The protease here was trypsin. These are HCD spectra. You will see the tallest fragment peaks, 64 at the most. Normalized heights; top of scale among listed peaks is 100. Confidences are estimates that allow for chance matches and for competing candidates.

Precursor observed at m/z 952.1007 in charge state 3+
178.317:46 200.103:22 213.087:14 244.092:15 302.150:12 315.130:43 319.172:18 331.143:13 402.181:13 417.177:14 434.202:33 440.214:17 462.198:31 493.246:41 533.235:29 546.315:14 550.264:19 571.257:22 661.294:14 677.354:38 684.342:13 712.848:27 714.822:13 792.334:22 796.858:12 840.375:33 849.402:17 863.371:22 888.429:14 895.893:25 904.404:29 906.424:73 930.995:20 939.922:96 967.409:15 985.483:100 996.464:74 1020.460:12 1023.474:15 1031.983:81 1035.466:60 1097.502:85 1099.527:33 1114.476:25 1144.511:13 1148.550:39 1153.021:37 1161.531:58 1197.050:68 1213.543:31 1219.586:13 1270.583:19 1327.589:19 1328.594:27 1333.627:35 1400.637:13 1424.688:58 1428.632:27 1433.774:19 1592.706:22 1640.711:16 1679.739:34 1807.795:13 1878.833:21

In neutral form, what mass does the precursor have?
A neutral mass of 2853.280 Da follows from (m/z − 1.00728) × 3.

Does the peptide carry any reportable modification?
No, there is none to report.

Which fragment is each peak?
546.315 → y4
677.354 → y5 +M
849.402 → y7 +GD
906.424 → y8 +G
1035.466 → y9 +E
1148.550 → y10 +L
1219.586 → y11 +A
1333.627 → y12 +N
1592.706 → y15 +GSD
796.858 → y15 2+
1679.739 → y16 +S
840.375 → y16 2+
1807.795 → y17 +Q
904.404 → y17 2+
1878.833 → y18 +A
939.922 → y18 2+
996.464 → y19 2+ +I
1031.983 → y20 2+ +A
1097.502 → y21 2+ +M
1161.531 → y22 2+ +Q
1197.050 → y23 2+ +A
1270.583 → y24 2+ +F
200.103 → b3 +AGA
315.130 → b4 +D
462.198 → b5 +F
533.235 → b6 +A
661.294 → b7 +Q
792.334 → b8 +M
863.371 → b9 +A
895.893 → y17-NH3 2+
1023.474 → y20-NH3 2+
1153.021 → y22-NH3 2+
434.202 → a5
244.092 → internal GAD
331.143 → internal AQM
402.181 → internal AQMA

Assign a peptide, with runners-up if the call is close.
1. AGADFAQMAIAQSGSDNALEGGDMGWRK, 99%

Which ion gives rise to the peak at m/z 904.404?
m/z 904.404 represents y17 2+, namely the last 17 residues (QSGSDNALEGGDMGWRK), charge 2+.